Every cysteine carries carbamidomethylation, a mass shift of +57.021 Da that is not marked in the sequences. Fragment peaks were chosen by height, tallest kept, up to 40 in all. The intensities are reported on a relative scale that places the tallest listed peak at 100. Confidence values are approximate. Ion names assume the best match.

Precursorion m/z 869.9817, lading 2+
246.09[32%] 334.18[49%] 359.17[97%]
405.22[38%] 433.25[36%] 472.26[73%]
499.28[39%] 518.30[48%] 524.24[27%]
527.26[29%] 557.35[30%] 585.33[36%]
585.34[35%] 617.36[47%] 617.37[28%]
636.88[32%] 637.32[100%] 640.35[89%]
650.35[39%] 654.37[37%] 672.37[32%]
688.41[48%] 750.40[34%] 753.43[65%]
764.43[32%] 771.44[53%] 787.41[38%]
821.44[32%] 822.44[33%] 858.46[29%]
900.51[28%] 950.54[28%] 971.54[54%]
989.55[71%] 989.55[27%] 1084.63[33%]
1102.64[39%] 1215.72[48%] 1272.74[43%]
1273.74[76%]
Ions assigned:
246.09 b2
334.18 int(SVF)
359.17 b3
405.22 int(SVFA)
433.25 int(LGYV)
472.26 b4
524.24 y5
557.35 a5
585.34 b5
637.32 y6
654.37 b6-H2O
672.37 b6
750.40 y7
753.43 b7-H2O
771.44 b7
821.44 y8
822.44 y8 13C
900.51 b8-H2O
971.54 b9-H2O
989.55 b9
1084.63 b10-H2O
1102.64 b10
1215.72 b11
1272.74 b12
Rank 1: MNLLLSVFAILGYVAD
Match probability: 99%
Mods: none
Elemental formula: C82H131N17O22S
Calculated monoisotopic mass: 1737.9375 Da
Cleavages seen: 11 of 15
Source protein: TetR/AcrR family transcriptional regulator (D1632_01290, A0A3M7LDN0)
Location: 194-209
Taxon: Chryseobacterium nematophagum
Precursor neutral mass: 1737.949 Da
Stretches of unproven order: M1-N2, Y13-D16

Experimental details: The sample material stems from Chryseobacterium nematophagum. Sample conditions: material: culture supernatant (secreted proteins); time: overnight culture; extract: TCA precipitation. The digestion used trypsin. Spectra from timsTOF HT.